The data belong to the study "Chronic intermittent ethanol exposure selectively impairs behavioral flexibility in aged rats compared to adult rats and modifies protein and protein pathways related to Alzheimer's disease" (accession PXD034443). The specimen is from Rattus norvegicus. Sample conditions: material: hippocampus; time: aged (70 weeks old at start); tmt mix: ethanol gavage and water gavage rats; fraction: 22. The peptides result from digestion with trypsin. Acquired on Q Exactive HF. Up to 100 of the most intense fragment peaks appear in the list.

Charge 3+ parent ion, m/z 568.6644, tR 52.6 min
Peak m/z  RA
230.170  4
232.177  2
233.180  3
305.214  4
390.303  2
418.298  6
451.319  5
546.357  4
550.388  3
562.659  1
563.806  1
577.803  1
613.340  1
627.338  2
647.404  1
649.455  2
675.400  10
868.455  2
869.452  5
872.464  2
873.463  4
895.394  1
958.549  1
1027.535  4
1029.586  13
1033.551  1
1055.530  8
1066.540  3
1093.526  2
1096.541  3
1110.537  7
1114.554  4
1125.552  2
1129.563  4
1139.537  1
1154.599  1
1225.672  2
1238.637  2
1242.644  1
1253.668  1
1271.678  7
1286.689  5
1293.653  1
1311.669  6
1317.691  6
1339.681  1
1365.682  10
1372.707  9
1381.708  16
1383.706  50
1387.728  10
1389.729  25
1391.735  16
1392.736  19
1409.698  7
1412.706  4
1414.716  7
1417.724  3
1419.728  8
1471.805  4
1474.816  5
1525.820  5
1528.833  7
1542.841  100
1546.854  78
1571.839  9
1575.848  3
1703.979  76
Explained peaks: y_1 at 451.319; y_2 at 550.388; y_3 at 649.455; y_6 at 958.549; y_7 at 1029.586; y_9 at 1286.689; b_1 at 418.298; b_2 at 546.357; b_3 at 675.400; b_7 at 1055.530; b_8 at 1154.599; b_9 at 1253.668; a_1 at 390.303; a_3 at 647.404; a_7 at 1027.535; a_9 at 1225.672; prec-H2O+++ at 562.659; prec at 1703.979; whole tag at 305.214
Candidates:
  [TMTpro]-IQEAGTEVVK[TMTpro] + a sodium ion in place of a proton (+21.982 Da) (site open) [40%]
  another sequence or form [60%]